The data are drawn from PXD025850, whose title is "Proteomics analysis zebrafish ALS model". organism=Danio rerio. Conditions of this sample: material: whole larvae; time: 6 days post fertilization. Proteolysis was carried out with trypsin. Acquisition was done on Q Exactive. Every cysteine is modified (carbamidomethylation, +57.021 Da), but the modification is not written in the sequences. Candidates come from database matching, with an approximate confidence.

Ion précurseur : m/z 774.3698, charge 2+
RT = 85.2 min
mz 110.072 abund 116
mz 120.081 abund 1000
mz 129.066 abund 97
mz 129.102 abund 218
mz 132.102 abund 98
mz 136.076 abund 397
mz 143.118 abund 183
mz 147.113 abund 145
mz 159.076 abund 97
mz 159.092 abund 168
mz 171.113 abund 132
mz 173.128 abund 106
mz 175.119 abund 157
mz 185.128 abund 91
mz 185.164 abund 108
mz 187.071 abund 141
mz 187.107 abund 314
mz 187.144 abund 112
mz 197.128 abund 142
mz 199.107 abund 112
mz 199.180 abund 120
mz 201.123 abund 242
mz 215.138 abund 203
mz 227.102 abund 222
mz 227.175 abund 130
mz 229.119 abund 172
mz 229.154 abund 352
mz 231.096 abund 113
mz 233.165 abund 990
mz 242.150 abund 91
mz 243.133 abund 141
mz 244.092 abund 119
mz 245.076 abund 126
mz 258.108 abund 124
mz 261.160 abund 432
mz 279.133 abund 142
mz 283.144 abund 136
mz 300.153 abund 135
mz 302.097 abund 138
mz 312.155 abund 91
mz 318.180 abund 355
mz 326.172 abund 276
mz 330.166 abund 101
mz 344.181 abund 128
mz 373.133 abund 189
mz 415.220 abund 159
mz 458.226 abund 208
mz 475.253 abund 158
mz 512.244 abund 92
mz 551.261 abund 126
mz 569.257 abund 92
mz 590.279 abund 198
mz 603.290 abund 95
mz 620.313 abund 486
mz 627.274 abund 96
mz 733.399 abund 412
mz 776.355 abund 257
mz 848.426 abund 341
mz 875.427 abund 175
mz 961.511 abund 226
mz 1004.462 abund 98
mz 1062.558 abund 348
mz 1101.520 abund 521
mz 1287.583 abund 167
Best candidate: FLGEPEVWDQAEK
Chance of being right: 99%
Lower-ranked matches: none in contention
Explained intensity: 43%
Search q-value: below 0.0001
Protein: threonine--tRNA ligase (tars1, A8KC60)
Neutral mass: 1546.725 Da
Order not fixed by the main ion series: F1-L2, Q10-E12
Matched peaks:
mz 110.072 abund 116 (unassigned)
mz 120.081 abund 1000 (imm F)
mz 129.066 abund 97 (unassigned)
mz 129.102 abund 218 (y1-H2O)
mz 132.102 abund 98 (unassigned)
mz 136.076 abund 397 (unassigned)
mz 143.118 abund 183 (unassigned)
mz 147.113 abund 145 (y1)
mz 159.076 abund 97 (unassigned)
mz 159.092 abund 168 (imm W)
mz 171.113 abund 132 (unassigned)
mz 173.128 abund 106 (unassigned)
mz 175.119 abund 157 (unassigned)
mz 185.128 abund 91 (unassigned)
mz 185.164 abund 108 (unassigned)
mz 187.071 abund 141 (unassigned)
mz 187.107 abund 314 (unassigned)
mz 187.144 abund 112 (unassigned)
mz 197.128 abund 142 (unassigned)
mz 199.107 abund 112 (unassigned)
mz 199.180 abund 120 (unassigned)
mz 201.123 abund 242 (unassigned)
mz 215.138 abund 203 (unassigned)
mz 227.102 abund 222 (unassigned)
mz 227.175 abund 130 (unassigned)
mz 229.119 abund 172 (unassigned)
mz 229.154 abund 352 (unassigned)
mz 231.096 abund 113 (unassigned)
mz 233.165 abund 990 (a2)
mz 242.150 abund 91 (unassigned)
mz 243.133 abund 141 (unassigned)
mz 244.092 abund 119 (unassigned)
mz 245.076 abund 126 (unassigned)
mz 258.108 abund 124 (unassigned)
mz 261.160 abund 432 (b2)
mz 279.133 abund 142 (unassigned)
mz 283.144 abund 136 (unassigned)
mz 300.153 abund 135 (internal LGE)
mz 302.097 abund 138 (unassigned)
mz 312.155 abund 91 (unassigned)
mz 318.180 abund 355 (b3)
mz 326.172 abund 276 (internal PEV)
mz 330.166 abund 101 (y3-NH3)
mz 344.181 abund 128 (unassigned)
mz 373.133 abund 189 (unassigned)
mz 415.220 abund 159 (unassigned)
mz 458.226 abund 208 (y4-NH3)
mz 475.253 abund 158 (y4)
mz 512.244 abund 92 (unassigned)
mz 551.261 abund 126 (y9 2+)
mz 569.257 abund 92 (unassigned)
mz 590.279 abund 198 (y5)
mz 603.290 abund 95 (unassigned)
mz 620.313 abund 486 (unassigned)
mz 627.274 abund 96 (internal PEVWD)
mz 733.399 abund 412 (unassigned)
mz 776.355 abund 257 (y6)
mz 848.426 abund 341 (unassigned)
mz 875.427 abund 175 (y7)
mz 961.511 abund 226 (unassigned)
mz 1004.462 abund 98 (y8)
mz 1062.558 abund 348 (unassigned)
mz 1101.520 abund 521 (y9)
mz 1287.583 abund 167 (y11)